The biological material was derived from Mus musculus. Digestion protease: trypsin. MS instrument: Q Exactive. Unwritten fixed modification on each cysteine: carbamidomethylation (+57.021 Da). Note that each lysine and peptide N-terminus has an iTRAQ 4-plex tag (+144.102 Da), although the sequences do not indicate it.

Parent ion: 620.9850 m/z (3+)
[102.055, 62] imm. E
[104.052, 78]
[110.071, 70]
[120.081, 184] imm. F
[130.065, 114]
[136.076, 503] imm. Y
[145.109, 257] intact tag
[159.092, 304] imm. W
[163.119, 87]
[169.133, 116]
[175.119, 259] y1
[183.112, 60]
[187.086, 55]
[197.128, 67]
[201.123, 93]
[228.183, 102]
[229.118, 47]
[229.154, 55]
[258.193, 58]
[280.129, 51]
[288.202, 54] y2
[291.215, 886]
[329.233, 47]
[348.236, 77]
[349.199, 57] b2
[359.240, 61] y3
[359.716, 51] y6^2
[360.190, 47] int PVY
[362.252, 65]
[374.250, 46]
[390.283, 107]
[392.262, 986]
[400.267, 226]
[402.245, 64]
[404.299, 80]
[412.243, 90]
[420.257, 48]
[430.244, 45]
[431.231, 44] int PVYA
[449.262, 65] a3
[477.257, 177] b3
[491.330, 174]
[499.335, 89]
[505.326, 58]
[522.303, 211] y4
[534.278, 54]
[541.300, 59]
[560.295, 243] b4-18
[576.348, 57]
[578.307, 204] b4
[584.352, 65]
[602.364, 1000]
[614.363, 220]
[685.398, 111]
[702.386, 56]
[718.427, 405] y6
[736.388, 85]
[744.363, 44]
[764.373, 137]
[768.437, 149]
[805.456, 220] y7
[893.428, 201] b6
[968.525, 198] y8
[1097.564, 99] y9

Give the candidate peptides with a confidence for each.
GFQTWEYSPVYAIR (99%)

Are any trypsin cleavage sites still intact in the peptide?
None.

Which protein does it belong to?
Alpha-1,2-mannosyltransferase ALG9 (Alg9, Q8VDI9), residues 99 to 112.

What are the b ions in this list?
b2, b3, b4 and b6.